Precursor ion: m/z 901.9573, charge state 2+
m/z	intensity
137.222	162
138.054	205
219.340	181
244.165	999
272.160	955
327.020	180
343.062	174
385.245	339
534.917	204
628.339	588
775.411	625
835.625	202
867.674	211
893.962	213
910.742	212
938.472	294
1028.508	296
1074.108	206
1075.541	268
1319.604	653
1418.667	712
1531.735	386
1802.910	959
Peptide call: (+57.02)-TIIVDEHYFPEINR 55%
What each peak is:
| m/z | ion |
|---|---|
| 244.165 | a2+ |
| 1802.910 | p+ |
| 272.160 | b2+ |
| 1418.667 | y11+ |
| 1319.604 | y10+ |
| 775.411 | y6+ |
| 628.339 | y5+ |
| 1531.735 | y12+ |
| 385.245 | b3+ |
| 1028.508 | b8+ |
| 938.472 | y7+ |
| 1075.541 | y8+ |

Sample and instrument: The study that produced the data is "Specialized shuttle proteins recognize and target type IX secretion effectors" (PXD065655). Material from Flavobacterium johnsoniae was analysed. Sample conditions: strain: CJ1827 (streptomycin-resistant derivative of ATCC 17061); material: cell lysate; medium: Casitone Yeast Extract (CYE); extract: anti-GFP co-immunoprecipitation after DSSO cross-linking. Proteins were subjected to digestion with trypsin. Instrument for these spectra: Q Exactive Plus. The peak lists were processed by MaxQuant, which moves fragments of known charge to their 1+ m/z.